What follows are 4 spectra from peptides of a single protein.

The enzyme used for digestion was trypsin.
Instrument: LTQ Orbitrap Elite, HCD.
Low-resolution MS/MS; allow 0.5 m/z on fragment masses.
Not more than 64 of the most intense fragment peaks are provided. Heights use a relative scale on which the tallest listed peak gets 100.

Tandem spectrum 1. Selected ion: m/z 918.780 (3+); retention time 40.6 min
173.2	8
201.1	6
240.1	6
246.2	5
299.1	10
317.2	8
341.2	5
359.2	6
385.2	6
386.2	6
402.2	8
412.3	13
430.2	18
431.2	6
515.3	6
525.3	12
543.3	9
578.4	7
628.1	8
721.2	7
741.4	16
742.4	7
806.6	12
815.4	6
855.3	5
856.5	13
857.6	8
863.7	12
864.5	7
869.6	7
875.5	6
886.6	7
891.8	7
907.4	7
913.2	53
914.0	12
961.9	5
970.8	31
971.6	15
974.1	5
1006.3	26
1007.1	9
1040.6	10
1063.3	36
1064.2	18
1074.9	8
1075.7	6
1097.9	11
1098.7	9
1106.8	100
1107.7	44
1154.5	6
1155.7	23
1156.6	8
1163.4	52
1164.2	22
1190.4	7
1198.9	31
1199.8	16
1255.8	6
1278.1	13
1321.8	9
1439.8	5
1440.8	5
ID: LSGTALSNADVNGDGQVDALDFATM[Oxidation]KK
Conf.: secure
Peak assignments:
173.2 a2
201.1 b2
341.2 b4-H2O
359.2 b4
412.3 b5-H2O
430.2 b5
431.2 b5 isotope
525.3 b6-H2O
543.3 b6
578.4 y10++
628.1 y11++
741.4 y6
742.4 y6 isotope
806.6 y15++
815.4 b9
856.5 y7
857.6 y7 isotope
863.7 y16++
970.8 y18++
1006.3 y19++
1040.6 y9
1063.3 y20++
1106.8 y21++
1155.7 y10
1156.6 y10 isotope
1163.4 y22++
1198.9 y23++
1278.1 y25++
1439.8 y13
1440.8 y13 isotope

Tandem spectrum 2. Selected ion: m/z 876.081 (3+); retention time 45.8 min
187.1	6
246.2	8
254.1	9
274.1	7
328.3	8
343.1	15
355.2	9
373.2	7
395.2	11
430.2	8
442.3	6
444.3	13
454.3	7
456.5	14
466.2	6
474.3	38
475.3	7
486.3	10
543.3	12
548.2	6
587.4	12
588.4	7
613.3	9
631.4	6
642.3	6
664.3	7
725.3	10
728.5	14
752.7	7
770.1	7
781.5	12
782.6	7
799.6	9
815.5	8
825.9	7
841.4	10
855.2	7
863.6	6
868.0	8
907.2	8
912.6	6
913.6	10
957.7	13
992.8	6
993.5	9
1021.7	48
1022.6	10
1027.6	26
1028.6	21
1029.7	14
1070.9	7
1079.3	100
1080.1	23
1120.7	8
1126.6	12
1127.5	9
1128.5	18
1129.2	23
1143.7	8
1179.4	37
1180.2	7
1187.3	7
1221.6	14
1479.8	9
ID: LSGTALSNADVNGDGQVDALDFATM[Oxidation]K
Conf.: secure
Peak assignments:
395.2 y3
430.2 b5
466.2 y4
543.3 b6
613.3 y5
728.5 y6
799.6 y15++
815.5 b9
841.4 y7
912.6 y8
1027.6 y9
1028.6 y9 isotope
1126.6 y10
1127.5 y10 isotope
1143.7 b12

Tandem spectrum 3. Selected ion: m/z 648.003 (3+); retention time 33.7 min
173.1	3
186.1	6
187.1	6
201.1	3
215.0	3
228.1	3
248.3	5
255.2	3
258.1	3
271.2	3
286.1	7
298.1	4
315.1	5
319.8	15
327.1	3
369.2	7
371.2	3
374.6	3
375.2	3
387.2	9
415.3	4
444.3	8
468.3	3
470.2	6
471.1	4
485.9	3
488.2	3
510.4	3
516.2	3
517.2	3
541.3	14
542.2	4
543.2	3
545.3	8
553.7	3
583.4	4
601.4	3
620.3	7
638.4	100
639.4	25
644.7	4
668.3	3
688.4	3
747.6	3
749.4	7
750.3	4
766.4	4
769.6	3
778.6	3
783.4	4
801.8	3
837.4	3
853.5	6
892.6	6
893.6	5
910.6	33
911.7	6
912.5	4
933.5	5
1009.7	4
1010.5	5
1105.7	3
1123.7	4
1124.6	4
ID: ADVTTMSINVGSQPPPVTK
Conf.: secure
Peak assignments:
187.1 b2
248.3 y2
286.1 b3
319.8 y6++
369.2 b4-H2O
387.2 b4
444.3 y4
470.2 b5-H2O
488.2 b5
541.3 y5
542.2 y5 isotope
545.3 b11++
638.4 y6
639.4 y6 isotope
749.4 y7-NH3
750.3 y7-NH3 isotope
766.4 y7
778.6 y15++
853.5 y8
892.6 y9-H2O
893.6 y9-H2O isotope
910.6 y9
911.7 y9 isotope
933.5 b9
1009.7 y10
1123.7 y11

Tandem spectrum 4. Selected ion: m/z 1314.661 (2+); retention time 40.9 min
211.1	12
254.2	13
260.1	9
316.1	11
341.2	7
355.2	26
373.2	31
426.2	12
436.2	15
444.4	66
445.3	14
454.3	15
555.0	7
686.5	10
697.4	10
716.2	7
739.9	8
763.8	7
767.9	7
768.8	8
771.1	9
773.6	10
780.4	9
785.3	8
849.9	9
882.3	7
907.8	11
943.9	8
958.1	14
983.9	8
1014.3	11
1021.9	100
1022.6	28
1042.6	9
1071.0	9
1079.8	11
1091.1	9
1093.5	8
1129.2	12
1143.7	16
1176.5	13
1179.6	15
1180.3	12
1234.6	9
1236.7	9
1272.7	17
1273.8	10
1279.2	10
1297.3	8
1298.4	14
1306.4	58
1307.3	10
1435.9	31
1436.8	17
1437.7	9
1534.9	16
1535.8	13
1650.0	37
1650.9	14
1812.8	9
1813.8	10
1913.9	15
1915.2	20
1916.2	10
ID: GTITVDGATYDVYETTRVNQPSIK
Conf.: secure
Peak assignments:
254.2 b3-H2O
260.1 y2
355.2 b4-H2O
373.2 b4
444.4 y4
445.3 y4 isotope
454.3 b5-H2O
686.5 y6
697.4 b8-H2O
767.9 y13++
1021.9 y18++
1042.6 y9
1143.7 y10
1272.7 y11
1273.8 y11 isotope
1435.9 y12
1436.8 y12 isotope
1534.9 y13
1535.8 y13 isotope
1650.0 y14
1650.9 y14 isotope

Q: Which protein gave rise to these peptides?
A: Endo-1,4-beta-xylanase (Ccel_0750, B8I7X1, Ruminiclostridium cellulolyticum).

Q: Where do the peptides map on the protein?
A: GTITVDGATYDVYETTRVNQPSIK (139-162), ADVTTMSINVGSQPPPVTK (218-236), LSGTALSNADVNGDGQVDALDFATMK (263-288), LSGTALSNADVNGDGQVDALDFATMKK (263-289).

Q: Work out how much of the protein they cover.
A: 23% coverage, from 70 of 298 residues.